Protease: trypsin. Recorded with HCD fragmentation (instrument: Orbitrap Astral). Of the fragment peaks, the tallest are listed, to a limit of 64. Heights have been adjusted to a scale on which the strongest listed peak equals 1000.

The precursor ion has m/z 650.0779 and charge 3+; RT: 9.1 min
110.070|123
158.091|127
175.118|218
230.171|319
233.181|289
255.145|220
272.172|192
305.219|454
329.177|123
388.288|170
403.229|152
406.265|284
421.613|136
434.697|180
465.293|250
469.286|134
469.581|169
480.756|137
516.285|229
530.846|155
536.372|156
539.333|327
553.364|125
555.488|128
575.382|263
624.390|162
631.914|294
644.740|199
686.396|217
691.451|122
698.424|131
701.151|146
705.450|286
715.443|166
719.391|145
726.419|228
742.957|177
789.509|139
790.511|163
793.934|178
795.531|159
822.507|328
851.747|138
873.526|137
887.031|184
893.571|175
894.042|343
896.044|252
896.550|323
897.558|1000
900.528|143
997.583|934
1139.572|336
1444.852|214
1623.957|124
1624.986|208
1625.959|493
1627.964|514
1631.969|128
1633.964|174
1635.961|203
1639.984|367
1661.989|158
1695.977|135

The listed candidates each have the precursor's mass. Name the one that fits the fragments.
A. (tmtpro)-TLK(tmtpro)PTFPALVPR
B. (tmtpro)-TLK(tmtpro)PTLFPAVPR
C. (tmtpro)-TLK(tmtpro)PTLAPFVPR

B, sequence (tmtpro)-TLK(tmtpro)PTLFPAVPR.

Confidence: 99%
Peak labels: y1+ 175.118 | y2+ 272.172 | y5+ 539.333 | y6+ 686.396 | y8+ 900.528 | y9+ 997.583 | y10++ 715.443 | b1+ 406.265 | b5++ 575.382 | b6++ 631.914 | b7++ 705.450 | b9++ 789.509 | y1-NH3+ 158.091 | y2-NH3+ 255.145